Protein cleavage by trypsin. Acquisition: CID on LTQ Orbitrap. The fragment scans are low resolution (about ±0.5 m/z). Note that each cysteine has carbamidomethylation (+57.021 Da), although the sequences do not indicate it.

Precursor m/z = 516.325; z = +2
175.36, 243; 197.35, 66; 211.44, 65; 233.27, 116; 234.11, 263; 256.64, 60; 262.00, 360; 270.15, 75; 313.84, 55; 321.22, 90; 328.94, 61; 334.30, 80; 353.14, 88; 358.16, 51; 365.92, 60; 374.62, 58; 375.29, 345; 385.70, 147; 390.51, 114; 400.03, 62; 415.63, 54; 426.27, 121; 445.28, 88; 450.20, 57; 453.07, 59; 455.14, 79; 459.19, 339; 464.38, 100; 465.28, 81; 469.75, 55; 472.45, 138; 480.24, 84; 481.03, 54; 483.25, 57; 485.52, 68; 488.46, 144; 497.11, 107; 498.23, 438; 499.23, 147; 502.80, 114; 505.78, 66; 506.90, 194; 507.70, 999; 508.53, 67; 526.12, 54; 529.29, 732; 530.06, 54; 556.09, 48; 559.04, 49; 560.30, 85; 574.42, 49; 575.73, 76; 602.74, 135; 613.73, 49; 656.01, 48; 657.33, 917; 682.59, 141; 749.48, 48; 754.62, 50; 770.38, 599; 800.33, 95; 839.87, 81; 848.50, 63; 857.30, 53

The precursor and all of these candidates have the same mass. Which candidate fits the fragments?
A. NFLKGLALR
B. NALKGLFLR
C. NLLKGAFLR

A fits best.

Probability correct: 0.99
Identified fragments: 472.45 [y4] | 529.29 [y5] | 657.33 [y6] | 770.38 [y7] | 385.70 [y7++] | 459.19 [y8++] | 262.00 [b2] | 375.29 [b3] | 560.30 [b5] | 270.15 [y2-H2O] | 358.16 [b3-NH3] | 234.11 [a2] | 507.70 [precursor-H2O++]